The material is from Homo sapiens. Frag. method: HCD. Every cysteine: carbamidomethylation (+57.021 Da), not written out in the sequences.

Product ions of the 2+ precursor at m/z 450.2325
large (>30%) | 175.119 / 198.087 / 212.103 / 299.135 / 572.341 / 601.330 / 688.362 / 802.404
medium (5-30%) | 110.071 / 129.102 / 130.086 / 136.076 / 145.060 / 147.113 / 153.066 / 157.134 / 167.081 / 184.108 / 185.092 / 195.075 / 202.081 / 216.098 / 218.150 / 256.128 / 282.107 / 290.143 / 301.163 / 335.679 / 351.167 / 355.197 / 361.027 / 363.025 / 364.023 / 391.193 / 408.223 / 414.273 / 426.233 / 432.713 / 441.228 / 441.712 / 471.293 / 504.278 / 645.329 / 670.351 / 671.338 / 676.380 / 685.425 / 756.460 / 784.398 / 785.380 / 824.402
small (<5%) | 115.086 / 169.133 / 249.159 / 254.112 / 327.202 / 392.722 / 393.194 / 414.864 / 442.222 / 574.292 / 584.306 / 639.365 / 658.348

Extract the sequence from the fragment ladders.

The precursor at m/z 450.2325 with charge 2+ has a neutral mass of 898.450 Da.

The y ladder begins at 19.018 (water plus a proton) and is read from the C-terminus:
y1 175.119: +156.101 = R
y2 290.143: +115.024 = D
y3 391.193: +101.050 = T
y4 504.278: +113.085 = L/I
y5 601.330: +97.052 = P
y6 688.362: +87.032 = S
y7 802.404: +114.042 = N
Step from the final y ion to the whole peptide (MH+): 97.05 = P

The b ions, taken from the N-terminus, build up from a proton (1.007):
b2 212.103: +211.096 = perhaps N + P (order unknown)
b3 299.135: +87.032 = S

The matched peptide is PNSPLTDR, calculated mass 898.451 Da. Note that the steps do not separate L from I.

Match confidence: 99%
Ions assigned: internal SP-H2O 167.081, y1 175.119, a2 184.108, internal SP 185.092, b2-NH3 195.075, internal NS 202.081, b2 212.103, b3-NH3 282.107, y2 290.143, b3 299.135, y6-H2O++ 335.679, y3 391.193, y7-NH3++ 393.194, parent-H2O++ 441.228, y4 504.278, y5-NH3 584.306, y5 601.330, y6-H2O 670.351, y6-NH3 671.338, y6 688.362, y7-H2O 784.398, y7-NH3 785.380, y7 802.404